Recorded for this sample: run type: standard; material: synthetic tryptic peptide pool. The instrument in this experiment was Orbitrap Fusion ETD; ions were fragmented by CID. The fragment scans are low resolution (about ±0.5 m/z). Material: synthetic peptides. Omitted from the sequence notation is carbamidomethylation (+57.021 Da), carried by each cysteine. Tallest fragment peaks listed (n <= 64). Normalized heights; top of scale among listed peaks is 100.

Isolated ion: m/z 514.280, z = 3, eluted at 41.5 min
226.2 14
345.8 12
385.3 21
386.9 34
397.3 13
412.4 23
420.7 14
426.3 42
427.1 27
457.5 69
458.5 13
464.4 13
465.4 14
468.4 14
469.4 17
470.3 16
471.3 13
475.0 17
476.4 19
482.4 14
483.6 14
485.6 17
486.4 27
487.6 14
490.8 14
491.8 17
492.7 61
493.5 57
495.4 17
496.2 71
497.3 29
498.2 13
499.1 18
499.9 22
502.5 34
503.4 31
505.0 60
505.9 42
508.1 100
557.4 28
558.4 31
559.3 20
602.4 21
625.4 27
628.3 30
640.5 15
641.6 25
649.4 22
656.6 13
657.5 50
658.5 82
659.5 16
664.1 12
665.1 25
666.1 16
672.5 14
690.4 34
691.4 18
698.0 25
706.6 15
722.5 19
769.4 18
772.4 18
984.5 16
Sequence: PKISMPDFDLHLK
Posterior probability: 99%
Molecular formula: C71H113N17O19S; Monoisotopic mass: 1539.8119 Da; Intensity explained: 28%; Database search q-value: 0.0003; Precursor neutral mass: 1539.818 Da; Order not shown by the fragments: I3-S4, P6-D7, D9-L10
Assigned peaks: 226.2: b2 | 385.3: b7²⁺ | 386.9: y6²⁺ | 397.3: y3 | 426.3: b4 | 492.7: y8²⁺ | 557.4: b5 | 558.4: y9²⁺ | 625.4: y5 | 641.6: b11²⁺ | 658.5: y11²⁺ | 698.0: b12²⁺ | 722.5: y12²⁺ | 769.4: b7 | 772.4: y6 | 984.5: y8